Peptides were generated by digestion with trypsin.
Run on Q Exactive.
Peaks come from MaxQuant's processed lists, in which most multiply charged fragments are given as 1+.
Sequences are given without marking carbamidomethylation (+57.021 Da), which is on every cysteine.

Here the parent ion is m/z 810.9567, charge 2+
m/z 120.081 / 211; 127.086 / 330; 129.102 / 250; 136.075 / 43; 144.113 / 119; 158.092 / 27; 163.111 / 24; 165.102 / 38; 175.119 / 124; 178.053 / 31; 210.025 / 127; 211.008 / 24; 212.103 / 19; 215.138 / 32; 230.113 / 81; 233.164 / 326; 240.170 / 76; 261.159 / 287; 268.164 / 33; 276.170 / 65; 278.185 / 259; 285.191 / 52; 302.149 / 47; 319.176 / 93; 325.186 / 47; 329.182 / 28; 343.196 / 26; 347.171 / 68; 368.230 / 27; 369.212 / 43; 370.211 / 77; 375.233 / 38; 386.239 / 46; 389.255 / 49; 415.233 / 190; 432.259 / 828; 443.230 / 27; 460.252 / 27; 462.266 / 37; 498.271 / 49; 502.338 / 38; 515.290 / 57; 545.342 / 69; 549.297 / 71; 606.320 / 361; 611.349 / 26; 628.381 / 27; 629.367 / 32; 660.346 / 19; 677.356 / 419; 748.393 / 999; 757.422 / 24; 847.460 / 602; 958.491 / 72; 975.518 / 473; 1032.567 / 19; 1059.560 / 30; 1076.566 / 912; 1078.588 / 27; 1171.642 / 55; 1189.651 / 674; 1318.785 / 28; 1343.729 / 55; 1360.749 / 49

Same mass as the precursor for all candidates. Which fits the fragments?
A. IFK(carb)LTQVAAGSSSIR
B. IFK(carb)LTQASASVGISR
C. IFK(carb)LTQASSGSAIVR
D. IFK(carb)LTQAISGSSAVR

IFK(carb)LTQVAAGSSSIR (A). Matched b and y ions by option: 15 for A, 10 for B, 9 for C and 9 for D.

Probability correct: 0.90
Assigned peaks:
mz,ion
175.119,y1
375.233,y3
462.266,y4
549.297,y5
606.320,y6
677.356,y7
748.393,y8
847.460,y9
975.518,y10
1076.566,y11
1189.651,y12
1360.749,y13
261.159,b2
432.259,b3
545.342,b4
158.092,y1-NH3
958.491,y10-NH3
1171.642,y12-H2O
1343.729,y13-NH3
415.233,b3-NH3
628.381,b5-H2O
629.367,b5-NH3
757.422,b6-NH3
233.164,a2
212.103,TQ-H2O internal
215.138,LT internal
230.113,TQ internal
285.191,K(carb)L internal
319.176,FK(carb) internal
325.186,LTQ-H2O internal
329.182,TQV internal
343.196,LTQ internal
368.230,K(carb)LT-H2O internal
386.239,K(carb)LT internal
120.081,Imm-F